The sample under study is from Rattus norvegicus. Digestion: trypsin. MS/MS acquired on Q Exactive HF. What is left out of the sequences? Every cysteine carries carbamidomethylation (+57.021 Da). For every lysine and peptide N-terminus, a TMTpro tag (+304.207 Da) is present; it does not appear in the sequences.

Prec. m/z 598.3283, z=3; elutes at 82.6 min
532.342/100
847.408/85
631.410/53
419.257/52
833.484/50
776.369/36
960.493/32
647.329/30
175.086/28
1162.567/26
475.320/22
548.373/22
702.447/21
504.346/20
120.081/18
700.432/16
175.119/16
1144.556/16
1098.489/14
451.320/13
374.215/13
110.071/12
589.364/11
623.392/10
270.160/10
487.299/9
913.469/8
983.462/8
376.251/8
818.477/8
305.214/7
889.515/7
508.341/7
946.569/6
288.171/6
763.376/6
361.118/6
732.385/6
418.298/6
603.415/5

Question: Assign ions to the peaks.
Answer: 175.119: y1+ +R, 374.215: y3+ +AQ, 487.299: y4+ +I, 647.329: y5+ +C, 776.369: y6+ +E, 847.408: y7+ +A, 960.493: y8+ +I, 1162.567: y9+ +W[Oxidation], 419.257: b1+ +N, 532.342: b2+ +I, 631.410: b3+ +V, 833.484: b4+ +W[Oxidation], 946.569: b5+ +I, 1144.556: y9-H2O+, 504.346: a2+, 603.415: a3+, 361.118: AEC internal, 305.214: cleaved tag

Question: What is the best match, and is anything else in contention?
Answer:
1) NIVW[Oxidation]IAECIAQR | strong, 90%

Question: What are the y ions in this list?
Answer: y1, y3, y4, y5, y6, y7, y8 and y9.